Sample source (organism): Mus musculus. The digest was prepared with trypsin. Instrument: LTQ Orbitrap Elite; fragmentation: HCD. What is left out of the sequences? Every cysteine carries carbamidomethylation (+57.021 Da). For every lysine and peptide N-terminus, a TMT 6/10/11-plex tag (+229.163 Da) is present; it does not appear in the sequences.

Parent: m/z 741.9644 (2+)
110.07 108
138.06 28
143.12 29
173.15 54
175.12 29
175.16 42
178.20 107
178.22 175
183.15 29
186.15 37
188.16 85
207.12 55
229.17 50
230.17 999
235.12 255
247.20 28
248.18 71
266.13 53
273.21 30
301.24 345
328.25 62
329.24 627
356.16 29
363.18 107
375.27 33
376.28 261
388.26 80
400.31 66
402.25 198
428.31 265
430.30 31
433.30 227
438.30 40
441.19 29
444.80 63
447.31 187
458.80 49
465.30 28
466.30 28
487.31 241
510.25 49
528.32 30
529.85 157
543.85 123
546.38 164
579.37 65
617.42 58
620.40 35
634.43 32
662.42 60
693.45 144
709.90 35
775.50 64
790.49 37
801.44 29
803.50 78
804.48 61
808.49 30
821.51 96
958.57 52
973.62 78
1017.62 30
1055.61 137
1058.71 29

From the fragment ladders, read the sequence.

The neutral mass is 1481.914 Da for the 2+ precursor at m/z 741.9644.

y ions read from the C-terminal end; the starting point is water plus a proton (19.018):
y1 376.28: +357.26 = K(+229.16)
y2 433.30: +57.02 = G
y3 546.38: +113.08 = L/I
y4 693.45: +147.07 = F
y5 821.51: +128.06 = Q
y6 958.57: +137.06 = H
y7 1055.61: +97.04 = P
Last y ion to MH+: 427.31 = a gap consistent with V + V, after taking off the terminal +229.16

The b ladder begins at 1.007 (a proton) and is read from the N-terminus:
b1 329.24: +328.23 = V with the terminal +229.16
b2 428.31: +99.07 = V
b4 662.42: +234.11 = a gap, perhaps A + Y, or F + S, or H + P
b5 790.49: +128.07 = Q

The peptide matched here is VVPHQFIGK; its mass is calculated as 1481.912 Da. The masses do not tell L from I, so that choice is not read from the ladders.

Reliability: 99%
Peaks accounted for: y1+ at 376.28; y2+ at 433.30; y3+ at 546.38; y4+ at 693.45; y5+ at 821.51; y6+ at 958.57; y7+ at 1055.61; y7++ at 528.32; b1+ at 329.24; b2+ at 428.31; b4+ at 662.42; b5+ at 790.49; y5-NH3+ at 804.48; a1+ at 301.24; a2+ at 400.31; a4+ at 634.43; int PHQ at 363.18; int PHQF at 510.25; immonium H at 110.07; cleaved tag at 230.17